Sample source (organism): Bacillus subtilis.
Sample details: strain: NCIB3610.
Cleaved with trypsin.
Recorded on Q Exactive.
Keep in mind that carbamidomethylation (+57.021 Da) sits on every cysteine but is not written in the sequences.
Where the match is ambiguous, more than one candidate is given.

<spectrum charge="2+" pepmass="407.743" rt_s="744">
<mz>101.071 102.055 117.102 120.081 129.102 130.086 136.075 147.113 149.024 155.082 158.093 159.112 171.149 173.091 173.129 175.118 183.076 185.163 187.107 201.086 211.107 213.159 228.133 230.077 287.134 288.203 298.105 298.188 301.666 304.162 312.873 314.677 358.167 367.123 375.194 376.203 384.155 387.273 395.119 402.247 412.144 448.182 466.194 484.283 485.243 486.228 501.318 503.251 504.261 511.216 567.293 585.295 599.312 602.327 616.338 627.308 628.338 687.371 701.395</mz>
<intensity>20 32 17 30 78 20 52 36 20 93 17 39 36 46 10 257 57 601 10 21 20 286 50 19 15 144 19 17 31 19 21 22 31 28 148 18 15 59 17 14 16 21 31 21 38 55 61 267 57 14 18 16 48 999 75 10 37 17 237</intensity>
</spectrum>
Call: IVVQAER
Reliability: 0.99
Molecular formula: C35H63N11O11; Explained intensity: 72%; Backbone bonds with an ion: 6 of 6; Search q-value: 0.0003; Protein: Spore coat protein E (cotE, P14016); Residues: 125-131; Organism: Bacillus subtilis; Residues the ladder does not order: none
Annotation: 175.118 -> y_1, 304.162 -> y_2, 375.194 -> y_3, 503.251 -> y_4, 602.327 -> y_5, 301.666 -> y_5++, 701.395 -> y_6, 213.159 -> b_2, 158.093 -> y_1-NH3, 287.134 -> y_2-NH3, 358.167 -> y_3-NH3, 485.243 -> y_4-H2O, 486.228 -> y_4-NH3, 585.295 -> y_5-NH3, 185.163 -> a_2, 173.091 -> int AE-CO, 183.076 -> int AE-H2O, 201.086 -> int AE, 228.133 -> int VQ, 101.071 -> imm(Q), 102.055 -> imm(E)